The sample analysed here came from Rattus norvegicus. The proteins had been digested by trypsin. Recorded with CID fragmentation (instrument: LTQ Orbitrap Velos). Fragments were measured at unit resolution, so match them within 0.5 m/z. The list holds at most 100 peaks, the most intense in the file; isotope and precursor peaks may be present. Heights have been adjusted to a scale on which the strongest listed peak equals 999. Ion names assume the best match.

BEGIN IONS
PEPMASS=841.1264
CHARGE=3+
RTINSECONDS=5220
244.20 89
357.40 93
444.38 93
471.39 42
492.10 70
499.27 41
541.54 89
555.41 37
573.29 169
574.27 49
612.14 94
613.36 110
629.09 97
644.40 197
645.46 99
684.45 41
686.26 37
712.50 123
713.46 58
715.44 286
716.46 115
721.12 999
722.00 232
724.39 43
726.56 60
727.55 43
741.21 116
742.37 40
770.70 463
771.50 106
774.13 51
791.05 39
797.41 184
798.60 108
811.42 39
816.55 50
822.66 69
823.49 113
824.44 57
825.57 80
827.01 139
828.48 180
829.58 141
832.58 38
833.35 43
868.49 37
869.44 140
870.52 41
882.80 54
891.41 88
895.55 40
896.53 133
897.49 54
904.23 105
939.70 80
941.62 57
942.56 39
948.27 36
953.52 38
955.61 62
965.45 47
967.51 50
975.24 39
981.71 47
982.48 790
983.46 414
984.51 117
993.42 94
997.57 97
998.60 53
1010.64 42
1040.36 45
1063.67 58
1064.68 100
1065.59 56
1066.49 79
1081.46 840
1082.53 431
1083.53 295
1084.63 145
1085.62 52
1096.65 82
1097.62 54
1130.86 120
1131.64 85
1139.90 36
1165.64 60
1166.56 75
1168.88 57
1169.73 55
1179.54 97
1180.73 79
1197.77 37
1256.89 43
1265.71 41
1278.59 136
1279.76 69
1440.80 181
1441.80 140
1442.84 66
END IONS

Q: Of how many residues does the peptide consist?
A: A total of 24 residues.

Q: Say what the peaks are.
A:
244.20  y2
444.38  y4
499.27  b5
573.29  y5
574.27  y5 M+1
629.09  y12^2
644.40  y6
645.46  y6 M+1
715.44  y7
716.46  y7 M+1
721.12  y14^2
724.39  b7-17
741.21  b7
742.37  b7 M+1
770.70  y15^2
791.05  b15^2
811.42  y8-17
827.01  y16^2
828.48  y8
869.44  b8
870.52  b8 M+1
891.41  y17^2
904.23  b17^2
939.70  b18^2
941.62  y9
942.56  y9 M+1
955.61  y18^2
965.45  b9-17
982.48  b9
983.46  b9 M+1
1081.46  b10
1082.53  b10 M+1
1168.88  y22^2
1265.71  b12
1440.80  y14
1441.80  y14 M+1

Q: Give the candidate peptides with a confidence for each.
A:
* ANPSELEQIVPSPAFILAAESLPK | high, 99%

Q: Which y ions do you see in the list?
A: y2, y4, y5, y6, y7, y8, y9, y12, y14, y15, y16, y17, y18 and y22.